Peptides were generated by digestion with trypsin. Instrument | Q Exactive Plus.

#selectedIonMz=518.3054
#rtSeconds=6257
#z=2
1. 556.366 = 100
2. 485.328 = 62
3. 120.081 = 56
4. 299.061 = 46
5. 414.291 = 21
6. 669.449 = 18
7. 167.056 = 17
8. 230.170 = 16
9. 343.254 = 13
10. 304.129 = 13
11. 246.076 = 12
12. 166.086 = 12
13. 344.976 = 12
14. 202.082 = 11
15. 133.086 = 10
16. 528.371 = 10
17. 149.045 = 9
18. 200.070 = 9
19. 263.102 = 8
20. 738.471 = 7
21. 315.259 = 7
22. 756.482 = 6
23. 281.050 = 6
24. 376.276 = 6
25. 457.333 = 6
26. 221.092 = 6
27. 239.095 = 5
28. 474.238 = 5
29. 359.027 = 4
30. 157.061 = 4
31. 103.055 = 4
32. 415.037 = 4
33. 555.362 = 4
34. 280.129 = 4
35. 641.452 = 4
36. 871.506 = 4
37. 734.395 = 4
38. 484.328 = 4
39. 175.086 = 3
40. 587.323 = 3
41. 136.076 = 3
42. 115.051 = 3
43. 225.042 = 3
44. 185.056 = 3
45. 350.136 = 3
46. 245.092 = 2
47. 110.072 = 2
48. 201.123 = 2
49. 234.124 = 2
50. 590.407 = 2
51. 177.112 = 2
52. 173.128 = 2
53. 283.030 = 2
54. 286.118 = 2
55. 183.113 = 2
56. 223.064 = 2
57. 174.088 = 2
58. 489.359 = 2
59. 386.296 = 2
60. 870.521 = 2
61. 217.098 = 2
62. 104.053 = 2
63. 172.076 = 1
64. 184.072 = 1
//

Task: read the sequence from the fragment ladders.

In neutral form, the 2+ precursor at m/z 518.3054 has a mass of 1034.596 Da.

Series: b; read from: N-terminus; start: a proton (1.007):
b1 343.254: +342.247 = L/I with the terminal +229.16
b2 414.291: +71.037 = A
b3 485.328: +71.037 = A
b4 556.366: +71.038 = A
b5 669.449: +113.083 = L/I
b6 756.482: +87.033 = S
b7 870.521: +114.039 = N
From the end of the b ladder to the whole peptide (MH+, less water): 147.07 = F

The matched sequence, (tmt)-LAAAISNF, has a theoretical mass of 1034.596 Da. The ladders do not distinguish L from I.

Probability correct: 0.99
Fragment ions:
imm F	120.081
y1	166.086
internal IS-28	173.128
internal SN-28	174.088
internal IS-18	183.113
internal SN-18	184.072
internal IS	201.123
internal SN	202.082
cleaved tag	230.170
y2-17	263.102
y2	280.129
a1	315.259
b1	343.254
y3-17	350.136
a2	386.296
b2	414.291
a3	457.333
b3	485.328
a4	528.371
b4	556.366
a5	641.452
b5	669.449
b6-18	738.471
b6	756.482
b7	870.521